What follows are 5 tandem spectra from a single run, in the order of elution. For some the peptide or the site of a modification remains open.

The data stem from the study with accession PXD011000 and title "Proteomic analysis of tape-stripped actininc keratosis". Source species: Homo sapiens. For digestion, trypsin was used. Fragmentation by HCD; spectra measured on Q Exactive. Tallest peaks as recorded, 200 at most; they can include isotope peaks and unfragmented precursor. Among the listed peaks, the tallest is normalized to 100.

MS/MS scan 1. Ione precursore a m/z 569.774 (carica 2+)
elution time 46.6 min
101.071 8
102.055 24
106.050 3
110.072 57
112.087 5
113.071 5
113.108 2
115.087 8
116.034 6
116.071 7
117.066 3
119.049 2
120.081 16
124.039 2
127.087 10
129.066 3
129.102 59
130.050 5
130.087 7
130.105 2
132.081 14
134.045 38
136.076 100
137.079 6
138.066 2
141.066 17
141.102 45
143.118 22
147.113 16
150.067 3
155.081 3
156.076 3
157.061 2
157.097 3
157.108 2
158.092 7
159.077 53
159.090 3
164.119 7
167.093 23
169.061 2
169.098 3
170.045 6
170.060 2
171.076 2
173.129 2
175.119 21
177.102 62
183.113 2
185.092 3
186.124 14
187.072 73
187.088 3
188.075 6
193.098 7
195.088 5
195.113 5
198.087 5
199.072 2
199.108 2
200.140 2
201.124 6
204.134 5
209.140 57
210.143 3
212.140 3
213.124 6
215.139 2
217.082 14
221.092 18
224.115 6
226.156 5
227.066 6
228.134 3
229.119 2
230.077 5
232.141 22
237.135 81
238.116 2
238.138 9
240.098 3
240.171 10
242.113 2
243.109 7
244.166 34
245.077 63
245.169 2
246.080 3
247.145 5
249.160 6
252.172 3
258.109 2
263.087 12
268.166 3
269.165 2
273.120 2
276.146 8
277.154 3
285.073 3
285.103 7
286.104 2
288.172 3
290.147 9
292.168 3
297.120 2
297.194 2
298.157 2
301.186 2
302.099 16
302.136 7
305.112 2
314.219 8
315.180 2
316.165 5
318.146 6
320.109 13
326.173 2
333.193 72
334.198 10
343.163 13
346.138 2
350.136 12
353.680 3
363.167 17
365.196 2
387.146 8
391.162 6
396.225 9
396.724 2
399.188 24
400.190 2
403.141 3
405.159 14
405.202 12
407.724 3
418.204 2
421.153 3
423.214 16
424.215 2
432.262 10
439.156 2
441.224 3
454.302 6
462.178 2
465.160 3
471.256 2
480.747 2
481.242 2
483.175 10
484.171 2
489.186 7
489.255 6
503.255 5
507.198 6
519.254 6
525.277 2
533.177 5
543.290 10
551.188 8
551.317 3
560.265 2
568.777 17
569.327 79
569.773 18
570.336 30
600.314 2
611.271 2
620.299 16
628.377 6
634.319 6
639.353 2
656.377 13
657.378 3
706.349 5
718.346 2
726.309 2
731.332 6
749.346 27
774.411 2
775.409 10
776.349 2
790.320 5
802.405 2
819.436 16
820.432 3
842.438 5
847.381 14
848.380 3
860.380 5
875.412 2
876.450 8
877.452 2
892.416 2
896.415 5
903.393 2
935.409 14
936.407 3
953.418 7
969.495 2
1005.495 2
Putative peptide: (cam)-KKNDIYGED (80%); or K(cam)KNDIYGED (5%)
Neutral mass: 1137.533 Da
Interpreted peaks, taking the likeliest candidate:
136.076  Imm-Y
245.077  y2-18
134.045  y1
102.055  Imm-E
569.773  precursor^2
302.099  y3-18
819.436  b6
935.409  y8-18
186.124  b1
656.377  b5
320.109  y3
343.163  internal-NDI
263.087  y2
350.136  internal-YGE
483.175  y4
543.290  b4
314.219  b2
876.450  b7
953.418  y8
116.034  y1-18
628.377  a5
137.079  Imm-Y+i
503.255  b8^2
246.080  y2-18+i
936.407  y8-18+i
657.378  b5+i
465.160  y4-18
802.405  b6-17
1005.495  b8
877.452  b7+i
471.256  internal-KNDI
525.277  b4-18
639.353  b5-17
297.194  b2-17

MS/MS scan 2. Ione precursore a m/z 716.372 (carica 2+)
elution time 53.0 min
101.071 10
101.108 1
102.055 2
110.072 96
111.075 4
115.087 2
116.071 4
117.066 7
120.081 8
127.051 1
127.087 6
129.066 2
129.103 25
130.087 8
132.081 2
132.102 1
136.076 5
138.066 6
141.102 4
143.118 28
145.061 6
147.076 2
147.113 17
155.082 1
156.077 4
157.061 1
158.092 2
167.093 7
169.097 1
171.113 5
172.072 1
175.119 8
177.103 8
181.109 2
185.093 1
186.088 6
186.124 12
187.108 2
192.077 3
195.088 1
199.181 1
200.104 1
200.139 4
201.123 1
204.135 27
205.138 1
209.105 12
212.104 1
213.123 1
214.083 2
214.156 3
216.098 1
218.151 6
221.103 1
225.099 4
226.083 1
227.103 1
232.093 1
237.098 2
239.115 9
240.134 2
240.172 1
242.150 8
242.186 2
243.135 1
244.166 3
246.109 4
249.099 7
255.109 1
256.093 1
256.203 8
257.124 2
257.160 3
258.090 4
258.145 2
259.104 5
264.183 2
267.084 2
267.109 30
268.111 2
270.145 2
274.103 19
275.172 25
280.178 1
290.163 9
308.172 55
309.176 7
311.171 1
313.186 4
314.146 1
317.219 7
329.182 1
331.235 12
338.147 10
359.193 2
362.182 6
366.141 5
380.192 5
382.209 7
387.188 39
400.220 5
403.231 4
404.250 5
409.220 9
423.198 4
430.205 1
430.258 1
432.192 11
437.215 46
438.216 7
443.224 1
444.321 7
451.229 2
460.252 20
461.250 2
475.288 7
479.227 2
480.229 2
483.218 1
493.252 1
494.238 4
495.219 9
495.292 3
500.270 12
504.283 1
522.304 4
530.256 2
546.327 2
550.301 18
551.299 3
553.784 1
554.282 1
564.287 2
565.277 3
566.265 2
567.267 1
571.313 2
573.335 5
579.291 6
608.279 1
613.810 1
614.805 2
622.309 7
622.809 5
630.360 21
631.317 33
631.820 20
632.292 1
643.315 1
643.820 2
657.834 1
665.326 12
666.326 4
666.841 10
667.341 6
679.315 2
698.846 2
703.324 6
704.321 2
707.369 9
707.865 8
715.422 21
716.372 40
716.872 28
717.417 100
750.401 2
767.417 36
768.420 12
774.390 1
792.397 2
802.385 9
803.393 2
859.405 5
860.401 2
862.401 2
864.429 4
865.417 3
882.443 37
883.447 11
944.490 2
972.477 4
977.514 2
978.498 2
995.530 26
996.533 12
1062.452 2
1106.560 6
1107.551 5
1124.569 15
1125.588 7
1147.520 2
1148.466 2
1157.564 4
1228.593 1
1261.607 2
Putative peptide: VAHEIN(deam)HGIGQAGK (99%)
Neutral mass: 1430.729 Da
Interpreted peaks:
110.072  Imm-H
308.172  b3
437.215  b4
716.372  precursor^2
882.443  y9
767.417  y8
631.317  y12^2
267.109  internal-HE
716.872  precursor^2+i
143.118  a2
204.135  y2
995.530  y10
275.172  y3
129.103  y1-18
630.360  y7
631.820  y12^2+i
460.252  y5
550.301  b5
147.113  y1
1124.569  y11
209.105  internal-AH
768.420  y8+i
665.326  b6
186.124  y2-18
996.533  y10+i
883.447  y9+i
101.071  Imm-Q
666.841  y13^2
338.147  internal-AHE
495.219  internal-HEIN(deam)
409.220  a4
239.115  internal-HE-28
290.163  b3-18
707.369  precursor-18^2
802.385  b7
130.087  y1-17
707.865  precursor-18^2+i
622.309  y12-18^2
167.093  internal-HG-28
249.099  internal-HE-18
309.176  b3+i
438.216  b4+i
1106.560  y11-18
579.291  b11^2
667.341  y13^2+i
186.088  internal-GQ
362.182  internal-HEI-18
380.192  internal-HEI
573.335  y6
622.809  y12-18^2+i
171.113  b2
859.405  b8
666.326  b6+i
111.075  Imm-H+i
1157.564  b11
522.304  a5
403.231  y4
423.198  internal-IN(deam)HG
865.417  y9-17
257.160  y3-18
102.055  Imm-E
129.066  internal-AG
257.124  internal-GQA
181.109  internal-AH-28
803.393  b7+i
451.229  internal-AHEI
187.108  y2-17
268.111  internal-HE+i
643.820  b13^2+i
158.092  internal-GQ-28
258.145  y3-17
978.498  y10-17
614.805  b12^2
860.401  b8+i
443.224  y5-17
643.315  b13^2
205.138  y2+i
553.784  y11-18^2
101.108  Imm-K
554.282  y11-18^2+i
243.135  internal-EI
774.390  a7
280.178  a3
657.834  y13-18^2
314.146  internal-GQAG
200.104  internal-QA
430.205  b8^2
195.088  internal-HG

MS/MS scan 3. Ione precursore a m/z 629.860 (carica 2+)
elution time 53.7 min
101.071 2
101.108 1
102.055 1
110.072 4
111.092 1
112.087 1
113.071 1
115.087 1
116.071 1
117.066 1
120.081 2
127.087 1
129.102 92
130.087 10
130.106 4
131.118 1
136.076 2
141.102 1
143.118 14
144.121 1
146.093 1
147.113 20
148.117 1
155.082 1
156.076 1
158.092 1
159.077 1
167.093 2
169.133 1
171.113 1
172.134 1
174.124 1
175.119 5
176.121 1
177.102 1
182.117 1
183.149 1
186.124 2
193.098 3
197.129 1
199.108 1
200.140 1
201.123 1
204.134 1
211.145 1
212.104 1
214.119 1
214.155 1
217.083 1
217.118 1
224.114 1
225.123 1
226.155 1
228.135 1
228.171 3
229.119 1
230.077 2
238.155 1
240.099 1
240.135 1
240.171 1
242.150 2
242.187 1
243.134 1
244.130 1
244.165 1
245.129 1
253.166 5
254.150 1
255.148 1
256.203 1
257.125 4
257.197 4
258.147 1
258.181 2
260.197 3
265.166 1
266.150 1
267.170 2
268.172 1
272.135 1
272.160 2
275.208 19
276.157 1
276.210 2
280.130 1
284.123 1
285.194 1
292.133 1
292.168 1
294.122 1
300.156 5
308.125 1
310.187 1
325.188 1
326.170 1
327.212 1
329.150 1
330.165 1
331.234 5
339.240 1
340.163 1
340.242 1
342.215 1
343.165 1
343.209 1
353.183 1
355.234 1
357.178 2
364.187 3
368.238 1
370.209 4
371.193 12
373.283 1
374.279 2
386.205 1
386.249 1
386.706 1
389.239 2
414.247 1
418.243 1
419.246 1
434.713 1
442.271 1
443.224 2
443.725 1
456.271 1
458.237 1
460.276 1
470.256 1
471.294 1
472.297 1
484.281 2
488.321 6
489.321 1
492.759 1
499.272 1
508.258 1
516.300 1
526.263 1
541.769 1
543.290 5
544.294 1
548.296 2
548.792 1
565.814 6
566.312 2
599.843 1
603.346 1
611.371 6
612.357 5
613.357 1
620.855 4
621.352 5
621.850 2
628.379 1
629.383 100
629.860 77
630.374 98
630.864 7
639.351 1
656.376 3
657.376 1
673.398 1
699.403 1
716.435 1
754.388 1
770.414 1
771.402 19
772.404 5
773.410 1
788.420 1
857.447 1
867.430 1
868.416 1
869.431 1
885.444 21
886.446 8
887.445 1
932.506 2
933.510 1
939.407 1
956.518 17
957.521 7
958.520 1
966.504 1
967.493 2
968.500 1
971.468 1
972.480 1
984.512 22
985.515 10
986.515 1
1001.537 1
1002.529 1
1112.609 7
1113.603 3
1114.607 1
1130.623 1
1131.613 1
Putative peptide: (cam)-LRSEIDNVKK (70%)
Neutral mass: 1257.705 Da
Interpreted peaks:
129.102  y1-18
629.860  precursor^2
984.512  b8
885.444  b7
147.113  y1
275.208  y2
771.402  b6
956.518  a8
143.118  a1
985.515  b8+i
130.087  y1-17
886.446  b7+i
957.521  a8+i
1112.609  b9
488.321  y4
621.352  precursor-17^2
772.404  b6+i
543.290  b4
257.197  y2-18
130.106  y1-18+i
620.855  precursor-18^2
1113.603  b9+i
228.171  internal-VK
656.376  b5
932.506  y8
621.850  precursor-17^2+i
548.296  b9-17^2
230.077  internal-DN
443.224  b7^2
276.210  y2+i
967.493  b8-17
186.124  internal-NV-28
258.181  y2-17
374.279  y3
101.108  Imm-K
868.416  b7-17
986.515  b8+2i
310.187  b2-17
386.205  b6^2
489.321  y4+i
492.759  b8^2
603.346  y5
214.119  internal-NV
526.263  b4-17
544.294  b4+i
229.119  internal-ID
958.520  a8+2i
112.087  Imm-R-17
443.725  b7^2+i
471.294  y4-17
327.212  b2
102.055  Imm-E
887.445  b7+2i
857.447  a7
343.165  internal-IDN
699.403  y6-17
148.117  y1+i
716.435  y6
386.706  b6^2+i
966.504  b8-18
1114.607  b9+2i
639.351  b5-17
201.123  internal-ID-28
243.134  internal-EI
968.500  b8-17+i
773.410  b6+2i
414.247  b3
144.121  a1+i
342.215  internal-NVK
657.376  b5+i
434.713  b7-17^2
628.379  a5
330.165  internal-SEI
933.510  y8+i
171.113  b1
217.083  internal-SE
386.249  a3
225.123  internal-EI-18
867.430  b7-18
472.297  y4-17+i

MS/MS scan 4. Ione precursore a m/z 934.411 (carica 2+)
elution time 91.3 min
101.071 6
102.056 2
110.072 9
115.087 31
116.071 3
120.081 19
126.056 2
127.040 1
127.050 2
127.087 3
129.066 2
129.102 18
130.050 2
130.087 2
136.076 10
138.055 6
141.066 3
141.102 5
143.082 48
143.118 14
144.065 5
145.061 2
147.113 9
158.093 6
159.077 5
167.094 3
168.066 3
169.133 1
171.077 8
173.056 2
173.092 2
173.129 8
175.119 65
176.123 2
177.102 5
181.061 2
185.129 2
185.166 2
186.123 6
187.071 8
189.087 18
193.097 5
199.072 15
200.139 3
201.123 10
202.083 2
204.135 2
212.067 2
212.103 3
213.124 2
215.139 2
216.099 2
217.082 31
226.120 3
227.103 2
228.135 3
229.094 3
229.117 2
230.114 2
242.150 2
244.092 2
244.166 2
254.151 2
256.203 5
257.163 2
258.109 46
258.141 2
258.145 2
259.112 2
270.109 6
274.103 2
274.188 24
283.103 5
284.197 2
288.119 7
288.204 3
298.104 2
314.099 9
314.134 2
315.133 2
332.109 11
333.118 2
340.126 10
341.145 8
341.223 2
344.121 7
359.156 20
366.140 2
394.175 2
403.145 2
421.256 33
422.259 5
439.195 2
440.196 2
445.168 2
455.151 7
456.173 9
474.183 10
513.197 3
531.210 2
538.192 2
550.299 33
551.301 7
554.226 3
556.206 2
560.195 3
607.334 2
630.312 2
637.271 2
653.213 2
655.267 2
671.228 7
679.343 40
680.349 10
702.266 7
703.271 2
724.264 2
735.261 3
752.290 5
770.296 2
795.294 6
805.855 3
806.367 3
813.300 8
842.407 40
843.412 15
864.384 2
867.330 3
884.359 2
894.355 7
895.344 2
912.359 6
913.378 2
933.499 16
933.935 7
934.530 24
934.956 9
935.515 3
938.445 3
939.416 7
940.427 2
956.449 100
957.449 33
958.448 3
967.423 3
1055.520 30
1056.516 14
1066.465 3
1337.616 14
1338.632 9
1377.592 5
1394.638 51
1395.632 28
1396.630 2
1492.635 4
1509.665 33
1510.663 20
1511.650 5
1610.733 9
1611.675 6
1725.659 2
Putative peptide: AADTDGD(-h2o)GQVNYEEFVR (85%)
Neutral mass: 1866.807 Da
Interpreted peaks:
956.449  y7
175.119  y1
1394.638  y12
143.082  b2
258.109  b3
842.407  y6
679.343  y5
421.256  y3
550.299  y4
957.449  y7+i
1509.665  y13
115.087  a2
217.082  internal-DT
1055.520  y8
1395.632  y12+i
274.188  y2
1510.663  y13+i
359.156  b4
120.081  Imm-F
189.087  internal-DT-28
199.072  internal-DT-18
843.412  y6+i
1337.616  y11
1056.516  y8+i
332.109  internal-DTD
680.349  y5+i
340.126  internal-GD(-h2o)GQ
136.076  Imm-Y
474.183  b5
314.099  internal-DTD-18
456.173  b5-18
341.145  b4-18
187.071  internal-AD
813.300  b9
939.416  y7-17
288.119  internal-ADT
551.301  y4+i
894.355  b10-18
101.071  Imm-Q
270.109  internal-ADT-18
795.294  b9-18
158.093  y1-17
159.077  internal-AD-28
283.103  internal-D(-h2o)GQ
422.259  y3+i
1492.635  y13-17
200.139  internal-QV-28
958.448  y7+2i
228.135  internal-QV
805.855  y14^2
513.197  b6-18
938.445  y7-18
403.145  internal-ADTD
173.056  internal-DG
145.061  internal-DG-28
940.427  y7-17+i
274.103  internal-TDG
1396.630  y12+2i
895.344  b10-17
176.123  y1+i
259.112  b3+i
531.210  b6
257.163  y2-17
230.114  a3
102.056  Imm-E
212.067  internal-GD(-h2o)G

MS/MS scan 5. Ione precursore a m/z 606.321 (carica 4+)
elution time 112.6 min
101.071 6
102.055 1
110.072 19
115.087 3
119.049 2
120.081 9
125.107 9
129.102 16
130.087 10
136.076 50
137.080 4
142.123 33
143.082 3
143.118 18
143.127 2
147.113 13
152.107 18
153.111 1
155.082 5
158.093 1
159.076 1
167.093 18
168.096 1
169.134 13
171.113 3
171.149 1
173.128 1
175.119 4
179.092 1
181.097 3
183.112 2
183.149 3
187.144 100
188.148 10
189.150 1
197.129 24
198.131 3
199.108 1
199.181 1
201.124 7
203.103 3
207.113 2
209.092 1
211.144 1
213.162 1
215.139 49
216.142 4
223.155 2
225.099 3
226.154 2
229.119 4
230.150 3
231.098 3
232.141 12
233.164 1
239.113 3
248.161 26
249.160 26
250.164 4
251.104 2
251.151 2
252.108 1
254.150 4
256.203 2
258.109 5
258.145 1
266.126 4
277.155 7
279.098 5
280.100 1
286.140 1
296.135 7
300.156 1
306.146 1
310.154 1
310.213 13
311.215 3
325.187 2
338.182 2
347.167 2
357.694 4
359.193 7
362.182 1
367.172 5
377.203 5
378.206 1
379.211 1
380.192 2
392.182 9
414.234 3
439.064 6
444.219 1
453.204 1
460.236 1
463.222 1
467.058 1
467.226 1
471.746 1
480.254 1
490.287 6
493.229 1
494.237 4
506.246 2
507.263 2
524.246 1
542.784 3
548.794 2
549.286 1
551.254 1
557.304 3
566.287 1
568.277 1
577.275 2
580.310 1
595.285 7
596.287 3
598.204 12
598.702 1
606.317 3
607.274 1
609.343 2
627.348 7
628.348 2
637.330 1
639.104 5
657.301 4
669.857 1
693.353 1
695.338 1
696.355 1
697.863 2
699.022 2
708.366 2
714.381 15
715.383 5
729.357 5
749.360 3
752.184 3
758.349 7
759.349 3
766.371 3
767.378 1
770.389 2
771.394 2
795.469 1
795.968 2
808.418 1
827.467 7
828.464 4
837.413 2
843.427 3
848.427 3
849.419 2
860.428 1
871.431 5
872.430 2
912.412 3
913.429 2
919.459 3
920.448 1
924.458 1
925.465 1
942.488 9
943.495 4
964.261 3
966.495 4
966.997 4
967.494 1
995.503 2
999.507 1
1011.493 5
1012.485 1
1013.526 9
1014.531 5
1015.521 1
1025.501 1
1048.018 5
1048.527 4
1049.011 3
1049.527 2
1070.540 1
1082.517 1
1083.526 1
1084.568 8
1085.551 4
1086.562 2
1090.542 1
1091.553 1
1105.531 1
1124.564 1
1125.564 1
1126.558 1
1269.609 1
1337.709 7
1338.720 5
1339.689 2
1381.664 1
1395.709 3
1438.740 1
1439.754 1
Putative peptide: LTLYDIAH(cam)TPGVAADLSHIETK (70%); or LTLYD(cam)IAHTPGVAADLSHIETK (5%)
Neutral mass: 2421.255 Da
Interpreted peaks, taking the likeliest candidate:
187.144  a2
136.076  Imm-Y
215.139  b2
248.161  y2
249.160  internal-LY-28
197.129  b2-18
110.072  Imm-H
143.118  internal-VA-28
129.102  y1-18
714.381  y6
147.113  y1
310.213  b3-18
188.148  a2+i
130.087  y1-17
942.488  y8
1013.526  y9
392.182  internal-LYD
1084.568  y10
201.124  internal-LS
277.155  internal-LY
627.348  y5
1337.709  y13
296.135  internal-H(cam)T
359.193  y3-18
827.467  y7
490.287  y4
377.203  y3
1014.531  y9+i
258.109  internal-AAD
155.082  internal-PG
367.172  internal-AH(cam)T
1048.018  y19^2
1338.720  y13+i
715.383  y6+i
279.098  internal-YD
266.126  internal-AH(cam)
254.150  internal-PGV
943.495  y8+i
229.119  internal-DI
1085.551  b9
137.080  Imm-Y+i
494.237  internal-DIAH(cam)
1048.527  y19^2+i
250.164  internal-LY-28+i
966.495  y18^2
216.142  b2+i
828.464  y7+i
966.997  y18^2+i
357.694  y6^2
230.150  y2-18
181.097  internal-TP-18
203.103  internal-ET-28
115.087  internal-AA-28
231.098  internal-ET
414.234  y7^2
225.099  internal-SH
143.082  internal-AA
606.317  precursor^4
198.131  b2-18+i
843.427  y16-18^2
311.215  b3-18+i
542.784  y10^2
171.113  internal-VA
338.182  internal-LSH
1086.562  b9+i
628.348  y5+i
380.192  internal-HIE
507.263  y9^2
770.389  y21^3
183.112  internal-LS-18
251.104  internal-YD-28
251.151  internal-HI
995.503  y9-18
223.155  internal-HI-28
699.022  y19^3
325.187  internal-PGVA
609.343  y5-18
378.206  y3+i
1438.740  y14
300.156  internal-DIA
467.226  internal-SHIE
480.254  y14^3
493.229  internal-TLYD
362.182  internal-HIE-18
199.108  internal-TP
1439.754  y14+i
808.418  y15-17^2
173.128  internal-LS-28
463.222  internal-YDIA
102.055  Imm-E
471.746  y8^2
379.211  internal-IAH(cam)
669.857  b12^2
280.100  internal-YD+i
189.150  a2+2i
967.494  y18^2+2i